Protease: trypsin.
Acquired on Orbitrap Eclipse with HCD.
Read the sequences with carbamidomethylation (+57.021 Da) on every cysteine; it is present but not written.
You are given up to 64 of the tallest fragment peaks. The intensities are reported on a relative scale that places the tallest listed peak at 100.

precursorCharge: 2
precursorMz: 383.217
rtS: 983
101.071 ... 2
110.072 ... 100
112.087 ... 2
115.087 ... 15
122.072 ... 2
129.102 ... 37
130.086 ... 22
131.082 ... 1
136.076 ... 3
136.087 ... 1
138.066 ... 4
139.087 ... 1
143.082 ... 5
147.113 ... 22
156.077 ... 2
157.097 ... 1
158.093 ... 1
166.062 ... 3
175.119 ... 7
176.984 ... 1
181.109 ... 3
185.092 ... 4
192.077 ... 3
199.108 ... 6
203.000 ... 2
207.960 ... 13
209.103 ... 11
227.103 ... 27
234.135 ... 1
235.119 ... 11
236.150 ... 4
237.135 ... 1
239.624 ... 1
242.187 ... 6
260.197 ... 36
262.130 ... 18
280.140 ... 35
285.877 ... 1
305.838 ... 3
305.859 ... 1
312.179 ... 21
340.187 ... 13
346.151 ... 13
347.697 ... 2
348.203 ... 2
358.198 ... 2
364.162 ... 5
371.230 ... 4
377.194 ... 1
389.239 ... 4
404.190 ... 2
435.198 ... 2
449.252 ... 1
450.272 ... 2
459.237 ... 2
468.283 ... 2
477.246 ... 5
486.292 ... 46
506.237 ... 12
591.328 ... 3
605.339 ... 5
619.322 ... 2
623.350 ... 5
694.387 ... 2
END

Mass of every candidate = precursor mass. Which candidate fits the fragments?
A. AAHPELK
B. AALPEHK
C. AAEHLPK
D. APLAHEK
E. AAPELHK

The answer is A, AAHPELK. In terms of matched b and y ions, the counts are 13 for A, 7 for B, 7 for C, 4 for D and 7 for E.

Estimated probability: 99%
Peak assignments: 110.072: imm H, 115.087: a2+, 129.102: y1-H2O+, 130.086: y1-NH3+, 143.082: b2+, 147.113: y1+, 181.109: AH-CO internal, 199.108: PE-CO internal, 209.103: AH internal, 227.103: PE internal, 235.119: HP internal, 242.187: y2-H2O+, 260.197: y2+, 262.130: b3-H2O+, 280.140: b3+, 312.179: y5++, 340.187: PEL internal, 346.151: HPE-H2O internal, 347.697: y6++, 364.162: HPE internal, 371.230: y3-H2O+, 377.194: b4+, 389.239: y3+, 435.198: AHPE internal, 468.283: y4-H2O+, 477.246: HPEL internal, 486.292: y4+, 506.237: b5+, 591.328: a6+, 605.339: y5-H2O+, 619.322: b6+, 623.350: y5+, 694.387: y6+